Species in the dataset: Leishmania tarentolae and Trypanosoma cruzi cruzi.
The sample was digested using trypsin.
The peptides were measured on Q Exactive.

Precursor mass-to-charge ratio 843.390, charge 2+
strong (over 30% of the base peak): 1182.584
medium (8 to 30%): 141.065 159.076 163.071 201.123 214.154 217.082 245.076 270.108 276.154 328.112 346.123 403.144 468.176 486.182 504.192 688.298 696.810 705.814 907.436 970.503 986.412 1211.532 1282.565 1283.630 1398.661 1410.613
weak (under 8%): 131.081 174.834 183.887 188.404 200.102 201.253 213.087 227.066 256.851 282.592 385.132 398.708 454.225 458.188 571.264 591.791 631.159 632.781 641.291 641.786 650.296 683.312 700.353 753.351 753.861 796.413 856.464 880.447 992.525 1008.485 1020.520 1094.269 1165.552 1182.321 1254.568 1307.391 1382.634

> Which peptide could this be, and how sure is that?
GTEDTPDNRPQAQISG
Assignment confidence: 99%

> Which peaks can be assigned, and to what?
131.08 a2, 141.07 b2-H2O, 159.08 b2, 163.07 y2, 200.10 int(QA), 201.12 int(IS), 213.09 int(PD), 217.08 int(DT), 227.07 int(ED-H2O), 245.08 int(ED), 270.11 b3-H2O, 276.15 y3, 328.11 int(TED-H2O), 346.12 int(TED), 385.13 b4-H2O, 403.14 b4, 486.18 b5-H2O, 504.19 b5, 591.79 y11++, 632.78 b12-H2O++, 641.79 b12++, 696.81 b13-H2O++, 700.35 y7, 705.81 b13++, 753.35 b14-H2O++, 856.46 y8, 970.50 y9, 986.41 b9, 1165.55 y11-NH3, 1182.58 y11, 1211.53 b11, 1254.57 a12, 1282.57 b12, 1283.63 y12, 1382.63 a13, 1398.66 y13, 1410.61 b13

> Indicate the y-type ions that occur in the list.
y2, y3, y7, y8, y9, y11, y12 and y13.

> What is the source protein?
Ribosomal protein L23 (ECC02_003603, A0A7J6Y9U7, Trypanosoma cruzi), residues 297 to 312.

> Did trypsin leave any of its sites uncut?
The peptide contains none.

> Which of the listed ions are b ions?
b2, b4, b5, b9, b11, b12 and b13.